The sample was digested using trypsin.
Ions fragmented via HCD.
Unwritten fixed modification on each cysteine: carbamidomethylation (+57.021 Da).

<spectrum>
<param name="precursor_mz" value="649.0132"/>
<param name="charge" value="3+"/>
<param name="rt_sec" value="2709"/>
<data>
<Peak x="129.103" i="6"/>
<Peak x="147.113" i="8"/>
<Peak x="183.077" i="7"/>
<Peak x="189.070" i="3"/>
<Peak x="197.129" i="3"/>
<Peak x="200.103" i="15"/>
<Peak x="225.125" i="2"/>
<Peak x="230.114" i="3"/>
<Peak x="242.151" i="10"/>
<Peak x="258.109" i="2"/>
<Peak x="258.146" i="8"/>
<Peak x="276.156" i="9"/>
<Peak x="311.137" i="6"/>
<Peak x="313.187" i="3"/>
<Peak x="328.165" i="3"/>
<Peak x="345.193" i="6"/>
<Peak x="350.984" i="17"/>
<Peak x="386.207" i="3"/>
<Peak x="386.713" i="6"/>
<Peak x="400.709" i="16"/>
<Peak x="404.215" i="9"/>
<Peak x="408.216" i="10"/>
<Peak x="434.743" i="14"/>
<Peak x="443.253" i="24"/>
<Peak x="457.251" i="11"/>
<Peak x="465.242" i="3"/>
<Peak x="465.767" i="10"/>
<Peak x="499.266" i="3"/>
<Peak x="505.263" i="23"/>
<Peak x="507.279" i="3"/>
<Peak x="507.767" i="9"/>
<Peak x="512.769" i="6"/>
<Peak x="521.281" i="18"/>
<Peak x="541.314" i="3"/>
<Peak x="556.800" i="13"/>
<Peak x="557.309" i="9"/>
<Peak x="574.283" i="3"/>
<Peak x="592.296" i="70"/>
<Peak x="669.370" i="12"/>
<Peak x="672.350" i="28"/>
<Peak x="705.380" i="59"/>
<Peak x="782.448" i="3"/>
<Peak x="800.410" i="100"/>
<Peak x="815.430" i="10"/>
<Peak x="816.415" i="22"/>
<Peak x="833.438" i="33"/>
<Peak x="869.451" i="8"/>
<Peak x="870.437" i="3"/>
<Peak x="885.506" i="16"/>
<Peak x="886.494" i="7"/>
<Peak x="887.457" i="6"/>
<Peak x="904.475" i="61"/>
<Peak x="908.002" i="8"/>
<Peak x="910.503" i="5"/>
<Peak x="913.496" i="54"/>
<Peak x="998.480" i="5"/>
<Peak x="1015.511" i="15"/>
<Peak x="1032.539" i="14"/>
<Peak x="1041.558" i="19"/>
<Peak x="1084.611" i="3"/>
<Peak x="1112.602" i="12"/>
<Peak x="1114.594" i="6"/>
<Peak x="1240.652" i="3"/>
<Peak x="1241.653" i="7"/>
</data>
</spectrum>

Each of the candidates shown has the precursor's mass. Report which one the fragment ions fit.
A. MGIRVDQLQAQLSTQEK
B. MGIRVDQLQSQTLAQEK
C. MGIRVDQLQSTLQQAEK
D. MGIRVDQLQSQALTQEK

A - MGIRVDQLQAQLSTQEK.

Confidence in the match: firm
Fragment matches:
129.103  y1-H2O
147.113  y1
189.070  b2
200.103  int QA
230.114  int TQ
242.151  int QL
258.109  int QE
258.146  y2-H2O
276.156  y2
313.187  int LQA
328.165  b6-NH3 2+
386.207  y3-H2O
400.709  b7 2+
404.215  y3
408.216  y7-H2O 2+
457.251  b8 2+
499.266  int RVDQ
505.263  y4
507.767  y9-H2O 2+
512.769  b9-NH3 2+
521.281  b9 2+
556.800  b10 2+
574.283  y5-H2O
592.296  y5
672.350  b6
705.380  y6
800.410  b7
815.430  y7-H2O
816.415  y7-NH3
833.438  y7
885.506  a8
887.457  y8-NH3
904.475  y8
913.496  b8
1015.511  y9-NH3
1032.539  y9
1041.558  b9
1112.602  b10
1240.652  b11